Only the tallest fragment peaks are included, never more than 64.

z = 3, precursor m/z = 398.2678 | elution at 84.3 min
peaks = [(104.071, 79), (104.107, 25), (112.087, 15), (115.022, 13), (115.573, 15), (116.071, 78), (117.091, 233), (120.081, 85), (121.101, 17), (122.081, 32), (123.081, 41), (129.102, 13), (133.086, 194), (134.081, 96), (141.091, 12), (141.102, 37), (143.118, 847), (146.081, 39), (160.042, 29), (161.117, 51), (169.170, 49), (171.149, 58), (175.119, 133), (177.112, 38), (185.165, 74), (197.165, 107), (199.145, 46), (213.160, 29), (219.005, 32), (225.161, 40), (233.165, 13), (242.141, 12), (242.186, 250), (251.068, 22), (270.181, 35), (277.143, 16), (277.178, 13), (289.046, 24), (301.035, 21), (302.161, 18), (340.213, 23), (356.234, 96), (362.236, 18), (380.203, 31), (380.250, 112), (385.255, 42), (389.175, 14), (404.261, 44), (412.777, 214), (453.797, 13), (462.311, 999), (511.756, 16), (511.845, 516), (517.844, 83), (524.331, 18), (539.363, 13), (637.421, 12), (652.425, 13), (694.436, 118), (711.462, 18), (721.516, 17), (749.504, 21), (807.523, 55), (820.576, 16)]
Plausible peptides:
  (cam)-LVVLGIRPIR (prob. 0.90)
Chemical formula: C55H101N17O12
Bonds covered: 6 of 9
Protein match: Regulator of nonsense transcripts 1 (UPF1, Q92900)
Residues: 699-708
Taxon: Homo sapiens
Observed mass: 1191.782 Da
Order not shown by the fragments: G5-R7, P8-I9
Peak assignments:
imm R-NH3	112.087
a1	143.118
int(VV-CO)	171.149
y1	175.119
int(VL-CO)	185.165
int(VV)	199.145
int(VL)	213.160
a2	242.186
b2	270.181
y6(2+)	356.234
y3	385.255
y7-NH3(2+)	404.261
y7(2+)	412.777
y8-NH3(2+)	453.797
y8(2+)	462.311
y9(2+)	511.845
y4-NH3	524.331
y6-NH3	694.436
y6	711.462
y7-NH3	807.523

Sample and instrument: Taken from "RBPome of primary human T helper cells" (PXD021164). Organism of origin: Homo sapiens. Sample details: material: CD4+ T helper cells (TH0 culture); treatment: UV crosslinking; extract: oligo-dT RNA interactome capture eluate, RNase treated. The protein sample was treated with trypsin for digestion. The instrument in this experiment was Q Exactive HF; ions were fragmented by HCD.